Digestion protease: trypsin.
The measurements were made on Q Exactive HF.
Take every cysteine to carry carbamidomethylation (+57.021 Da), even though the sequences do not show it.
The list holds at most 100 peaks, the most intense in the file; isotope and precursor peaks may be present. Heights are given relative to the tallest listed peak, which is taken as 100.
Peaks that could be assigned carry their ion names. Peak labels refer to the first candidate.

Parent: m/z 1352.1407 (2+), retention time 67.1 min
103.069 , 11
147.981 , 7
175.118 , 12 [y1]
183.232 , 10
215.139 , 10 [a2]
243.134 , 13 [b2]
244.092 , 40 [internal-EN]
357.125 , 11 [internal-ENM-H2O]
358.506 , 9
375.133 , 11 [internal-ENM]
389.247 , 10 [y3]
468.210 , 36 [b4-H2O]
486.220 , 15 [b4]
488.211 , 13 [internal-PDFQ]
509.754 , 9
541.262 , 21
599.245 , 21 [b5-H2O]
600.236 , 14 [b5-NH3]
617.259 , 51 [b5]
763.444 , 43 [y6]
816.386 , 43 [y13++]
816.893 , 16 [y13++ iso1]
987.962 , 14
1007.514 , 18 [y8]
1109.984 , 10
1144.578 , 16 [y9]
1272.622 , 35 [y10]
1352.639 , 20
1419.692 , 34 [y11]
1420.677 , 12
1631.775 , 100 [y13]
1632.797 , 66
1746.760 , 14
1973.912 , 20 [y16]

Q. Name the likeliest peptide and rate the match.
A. EIENMILNDPDFQHEDLNFLTR
Assignment confidence: 99%

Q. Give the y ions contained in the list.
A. y1, y3, y6, y8, y9, y10, y11, y13 and y16.

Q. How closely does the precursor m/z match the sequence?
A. The calculated m/z comes out at 1352.1396, for an error of +0.8 ppm.

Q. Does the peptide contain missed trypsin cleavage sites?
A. None were missed.